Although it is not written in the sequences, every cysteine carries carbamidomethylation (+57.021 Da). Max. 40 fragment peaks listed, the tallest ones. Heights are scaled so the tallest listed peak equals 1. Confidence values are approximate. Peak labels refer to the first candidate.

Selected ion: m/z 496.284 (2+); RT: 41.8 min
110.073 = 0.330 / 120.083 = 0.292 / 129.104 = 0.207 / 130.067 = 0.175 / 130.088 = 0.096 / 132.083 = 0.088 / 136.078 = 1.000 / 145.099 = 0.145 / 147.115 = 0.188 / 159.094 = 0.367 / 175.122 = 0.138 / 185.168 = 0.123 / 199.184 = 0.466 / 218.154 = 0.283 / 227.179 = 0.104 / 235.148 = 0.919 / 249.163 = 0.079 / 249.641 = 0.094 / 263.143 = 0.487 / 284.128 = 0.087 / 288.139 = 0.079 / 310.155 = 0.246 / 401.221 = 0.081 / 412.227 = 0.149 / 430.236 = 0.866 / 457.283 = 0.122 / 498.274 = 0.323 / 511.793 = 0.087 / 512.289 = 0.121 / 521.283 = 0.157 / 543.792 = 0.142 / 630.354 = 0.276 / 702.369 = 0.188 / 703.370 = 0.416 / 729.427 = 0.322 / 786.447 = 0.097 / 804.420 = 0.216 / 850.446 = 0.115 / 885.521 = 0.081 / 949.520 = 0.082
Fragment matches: 129.10: y1-H2O+, 130.09: y1-NH3+, 136.08: imm. Y, 147.12: y1+, 218.15: y2+, 235.15: a2+, 263.14: b2+, 284.13: int PN(+0.98)A, 412.23: y4-H2O+, 430.24: y4+, 630.35: y6+, 729.43: y7+
Best hit: VYVSIPN(+0.98)AK (0.98)
Formula: C46H74N10O14
Calculated monoisotopic mass: 990.5386 Da
Cleavages seen: 5 of 8
From protein: 30S ribosomal protein S1 (rpfA, A0A1D2LUN4)
Position in protein: 31-39
Species: Brochothrix thermosphacta
Neutral mass: 990.553 Da
Order taken from the database: V1-Y2, S4-I5, P6-N7

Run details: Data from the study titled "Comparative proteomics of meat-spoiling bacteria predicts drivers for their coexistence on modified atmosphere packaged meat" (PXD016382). The sample: material: bacterial cells; medium: meat simulation medium; time: exponential growth phase. The proteins were cleaved with trypsin. Mass spectrometer Q Exactive HF-X, fragmentation HCD.